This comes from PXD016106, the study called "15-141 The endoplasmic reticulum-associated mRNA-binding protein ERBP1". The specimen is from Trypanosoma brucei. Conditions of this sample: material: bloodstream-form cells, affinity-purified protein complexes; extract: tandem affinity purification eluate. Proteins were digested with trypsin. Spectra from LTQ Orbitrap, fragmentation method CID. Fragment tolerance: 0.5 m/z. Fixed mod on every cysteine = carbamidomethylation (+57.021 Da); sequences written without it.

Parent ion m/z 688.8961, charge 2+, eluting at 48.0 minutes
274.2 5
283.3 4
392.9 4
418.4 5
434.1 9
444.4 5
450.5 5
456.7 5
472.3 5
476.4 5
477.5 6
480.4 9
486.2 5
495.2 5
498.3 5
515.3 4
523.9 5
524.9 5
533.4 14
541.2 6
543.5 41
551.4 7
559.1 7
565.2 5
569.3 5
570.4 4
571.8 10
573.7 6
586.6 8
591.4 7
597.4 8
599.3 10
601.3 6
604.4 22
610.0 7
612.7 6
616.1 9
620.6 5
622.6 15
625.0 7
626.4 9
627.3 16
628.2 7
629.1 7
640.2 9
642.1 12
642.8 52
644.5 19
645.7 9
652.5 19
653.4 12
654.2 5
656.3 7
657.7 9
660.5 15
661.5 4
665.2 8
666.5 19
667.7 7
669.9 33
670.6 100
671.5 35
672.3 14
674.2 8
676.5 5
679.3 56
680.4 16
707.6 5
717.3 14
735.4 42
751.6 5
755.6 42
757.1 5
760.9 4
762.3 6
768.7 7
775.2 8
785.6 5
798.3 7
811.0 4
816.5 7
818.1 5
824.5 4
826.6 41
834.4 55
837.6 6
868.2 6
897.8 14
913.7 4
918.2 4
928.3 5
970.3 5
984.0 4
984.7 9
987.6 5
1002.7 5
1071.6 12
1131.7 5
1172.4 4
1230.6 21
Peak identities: 480.4 = b5; 533.4 = b6-H2O; 543.5 = y5; 551.4 = b6; 604.4 = b7-H2O; 622.6 = b7; 642.8 = y6; 717.3 = b8-H2O; 735.4 = b8; 755.6 = y7; 816.5 = b9-H2O; 826.6 = y8; 834.4 = b9; 897.8 = y9; 913.7 = b10-H2O; 984.7 = y10; 1071.6 = y11; 1131.7 = b12; 1230.6 = b13
Top hit: TGFSSAAIVPSLVK
ID confidence: 0.99
PTMs: none
Formula: C63H105N15O19
Calculated monoisotopic mass: 1375.7711 Da
Explained intensity: 36%
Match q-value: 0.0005
Protein match: Endosomal trafficking protein RME-8, putative (Tb06.2N9.230, Q584Z0)
Protein positions: 466-479
Species: Trypanosoma brucei